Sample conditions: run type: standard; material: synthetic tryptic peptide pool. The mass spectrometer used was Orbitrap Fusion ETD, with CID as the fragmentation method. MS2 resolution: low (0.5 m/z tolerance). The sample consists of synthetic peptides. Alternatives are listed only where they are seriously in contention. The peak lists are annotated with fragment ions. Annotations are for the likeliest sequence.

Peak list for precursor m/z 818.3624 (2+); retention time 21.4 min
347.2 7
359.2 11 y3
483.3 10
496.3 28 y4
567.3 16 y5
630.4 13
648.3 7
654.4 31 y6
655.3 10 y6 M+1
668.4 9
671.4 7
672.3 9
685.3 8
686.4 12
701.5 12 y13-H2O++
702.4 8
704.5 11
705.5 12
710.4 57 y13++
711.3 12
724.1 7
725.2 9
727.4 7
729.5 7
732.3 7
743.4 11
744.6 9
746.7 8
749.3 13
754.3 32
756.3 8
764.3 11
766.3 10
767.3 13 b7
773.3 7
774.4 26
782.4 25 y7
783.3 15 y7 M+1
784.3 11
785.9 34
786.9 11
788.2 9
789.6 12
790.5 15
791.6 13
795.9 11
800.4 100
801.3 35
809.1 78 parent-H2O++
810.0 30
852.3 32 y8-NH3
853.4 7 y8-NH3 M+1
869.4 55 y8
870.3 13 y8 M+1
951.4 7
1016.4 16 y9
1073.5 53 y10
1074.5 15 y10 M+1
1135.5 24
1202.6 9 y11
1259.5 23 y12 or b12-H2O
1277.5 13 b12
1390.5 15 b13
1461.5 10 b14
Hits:
1) SEC(+57.02)GEGFSQSAHLAR, 0.99
Modifications: carbamidomethylation on C3
Calculated monoisotopic mass: 1634.7107 Da
Bonds covered: 12 of 14
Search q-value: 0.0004
Order not fixed by the main ion series: S1-E2, C3-G4